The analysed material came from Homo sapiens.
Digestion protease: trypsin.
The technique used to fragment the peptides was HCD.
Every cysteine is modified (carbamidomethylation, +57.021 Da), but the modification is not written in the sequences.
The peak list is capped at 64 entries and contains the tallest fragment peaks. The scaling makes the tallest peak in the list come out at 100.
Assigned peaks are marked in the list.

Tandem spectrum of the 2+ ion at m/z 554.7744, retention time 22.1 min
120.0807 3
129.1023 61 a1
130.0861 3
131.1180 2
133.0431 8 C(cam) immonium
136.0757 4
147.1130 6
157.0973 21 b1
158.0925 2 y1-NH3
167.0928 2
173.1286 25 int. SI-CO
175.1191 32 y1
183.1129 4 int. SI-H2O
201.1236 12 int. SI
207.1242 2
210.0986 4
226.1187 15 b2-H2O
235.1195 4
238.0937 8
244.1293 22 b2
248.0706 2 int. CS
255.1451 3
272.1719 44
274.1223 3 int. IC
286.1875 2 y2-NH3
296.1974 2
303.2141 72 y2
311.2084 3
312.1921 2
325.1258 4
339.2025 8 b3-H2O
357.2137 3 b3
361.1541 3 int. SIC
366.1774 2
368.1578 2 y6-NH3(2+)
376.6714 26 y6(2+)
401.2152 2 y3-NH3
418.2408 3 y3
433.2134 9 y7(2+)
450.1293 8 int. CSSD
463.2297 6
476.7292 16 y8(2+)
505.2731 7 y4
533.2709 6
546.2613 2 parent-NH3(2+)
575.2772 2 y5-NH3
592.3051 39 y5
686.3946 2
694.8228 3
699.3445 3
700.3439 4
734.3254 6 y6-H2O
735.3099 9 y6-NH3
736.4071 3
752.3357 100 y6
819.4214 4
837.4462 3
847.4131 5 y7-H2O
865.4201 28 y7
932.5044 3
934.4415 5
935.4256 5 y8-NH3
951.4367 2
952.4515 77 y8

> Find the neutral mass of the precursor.
1107.534 Da, calculated as (m/z − 1.00728) × 2.

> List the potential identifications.
(+43.01)-ISICSSDKR
Assignment confidence: very strong
Runners-up: none found

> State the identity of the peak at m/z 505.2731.
The ion at m/z 505.2731 is y4, corresponding to the last 4 residues (SDKR), charge 1+.

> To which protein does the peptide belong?
Histone deacetylase 1 (HDAC1, Q13547), residues 405 to 413.

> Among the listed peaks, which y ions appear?
y1, y2, y3, y4, y5, y6, y7 and y8.

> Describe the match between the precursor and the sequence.
The calculated m/z is 554.7744, so the error is 0.0 ppm.